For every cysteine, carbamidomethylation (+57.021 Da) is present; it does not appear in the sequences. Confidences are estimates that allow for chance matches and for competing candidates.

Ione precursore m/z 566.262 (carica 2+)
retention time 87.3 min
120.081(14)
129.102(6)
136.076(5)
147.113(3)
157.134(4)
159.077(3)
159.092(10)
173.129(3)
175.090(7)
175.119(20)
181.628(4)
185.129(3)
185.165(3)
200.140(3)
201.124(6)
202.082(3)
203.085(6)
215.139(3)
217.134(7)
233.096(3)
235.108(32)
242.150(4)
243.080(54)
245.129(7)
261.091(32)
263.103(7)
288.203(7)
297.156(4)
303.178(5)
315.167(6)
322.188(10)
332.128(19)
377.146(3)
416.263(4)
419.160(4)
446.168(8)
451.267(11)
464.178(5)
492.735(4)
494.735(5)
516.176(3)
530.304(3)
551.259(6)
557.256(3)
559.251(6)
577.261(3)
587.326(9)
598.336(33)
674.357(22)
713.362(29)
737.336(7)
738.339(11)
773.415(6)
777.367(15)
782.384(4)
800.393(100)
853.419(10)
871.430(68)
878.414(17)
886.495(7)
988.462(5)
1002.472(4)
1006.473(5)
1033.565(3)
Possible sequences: {"(+42.01)-SMASDFYLR": "99%"}
Modified residues: acetylation on the N-terminus | Elemental formula: C50H74N12O16S | Monoisotopic mass: 1130.5066 Da | Intensity explained: 67% | Cleavages seen: 8 of 8 | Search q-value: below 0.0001 | Neutral mass: 1130.509 Da | Order not fixed by the main ion series: none
Assigned peaks:
* 120.081 = immonium F
* 136.076 = immonium Y
* 159.077 = internal-AS
* 175.090 = internal-MA-CO
* 175.119 = y1
* 203.085 = internal-MA
* 233.096 = a2
* 235.108 = internal-DF-CO
* 243.080 = b2-H2O
* 261.091 = b2
* 263.103 = internal-DF
* 288.203 = y2
* 332.128 = b3
* 419.160 = b4
* 451.267 = y3
* 492.735 = y8-H2O++
* 516.176 = b5-H2O
* 557.256 = prec-H2O++
* 598.336 = y4
* 713.362 = y5
* 782.384 = y6-H2O
* 800.393 = y6
* 853.419 = y7-H2O
* 871.430 = y7
* 1002.472 = y8

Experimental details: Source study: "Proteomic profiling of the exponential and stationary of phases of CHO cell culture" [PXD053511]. The sample was taken from Cricetulus griseus. Recorded for this sample: strain: CHO-K1GS (non-antibody producing); material: cell pellet; medium: CD FortiCHO with 4 mM L-glutamine; treatment: cycloheximide before harvest; dose: 100 µg/ml for 5 min; time: 96 h (exponential phase). Digestion protease: trypsin. Acquired on Orbitrap Eclipse with HCD.